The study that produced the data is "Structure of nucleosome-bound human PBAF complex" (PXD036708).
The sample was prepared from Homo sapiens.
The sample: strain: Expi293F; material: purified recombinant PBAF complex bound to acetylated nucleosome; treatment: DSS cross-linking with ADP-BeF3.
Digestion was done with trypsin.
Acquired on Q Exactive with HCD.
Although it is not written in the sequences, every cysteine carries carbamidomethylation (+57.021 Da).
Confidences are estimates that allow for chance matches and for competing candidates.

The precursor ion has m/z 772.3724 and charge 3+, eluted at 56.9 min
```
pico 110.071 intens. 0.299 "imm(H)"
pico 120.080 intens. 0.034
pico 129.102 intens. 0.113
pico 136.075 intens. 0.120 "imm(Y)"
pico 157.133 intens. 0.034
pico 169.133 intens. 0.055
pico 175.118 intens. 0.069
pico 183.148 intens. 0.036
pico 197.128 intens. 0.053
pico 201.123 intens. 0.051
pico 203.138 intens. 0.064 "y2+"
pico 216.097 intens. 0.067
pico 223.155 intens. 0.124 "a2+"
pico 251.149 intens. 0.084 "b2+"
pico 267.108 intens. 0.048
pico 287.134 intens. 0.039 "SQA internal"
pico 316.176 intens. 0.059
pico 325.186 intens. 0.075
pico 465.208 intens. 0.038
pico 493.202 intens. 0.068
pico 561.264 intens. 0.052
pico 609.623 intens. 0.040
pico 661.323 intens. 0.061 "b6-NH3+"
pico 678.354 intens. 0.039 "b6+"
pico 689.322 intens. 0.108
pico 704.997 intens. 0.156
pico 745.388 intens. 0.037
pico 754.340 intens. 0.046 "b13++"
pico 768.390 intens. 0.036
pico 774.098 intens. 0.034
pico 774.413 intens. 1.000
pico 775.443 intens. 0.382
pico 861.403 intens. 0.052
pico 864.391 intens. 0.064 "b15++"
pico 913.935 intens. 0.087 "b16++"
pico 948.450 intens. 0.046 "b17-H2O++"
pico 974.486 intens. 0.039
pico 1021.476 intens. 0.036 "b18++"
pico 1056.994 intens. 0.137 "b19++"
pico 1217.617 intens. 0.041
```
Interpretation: HIIENAKQDVDDEYGVSQALA, strong, 90%
Mods: none | Calculated mass: 2314.1077 Da | Share of listed intensity explained: 31% | Backbone bonds with an ion: 7 of 20 | From protein: SWI/SNF-related matrix-associated actin-dependent regulator of chromatin subfamily A member 4 (SMARCA4, P51532) | Protein positions: 705-725 | Protein's organism: Homo sapiens | Specificity: one end was not made by the enzyme | Stretches of unproven order: H1-I2, I3-A6, K7-E13, Y14-G15, S17-Q18, L20-A21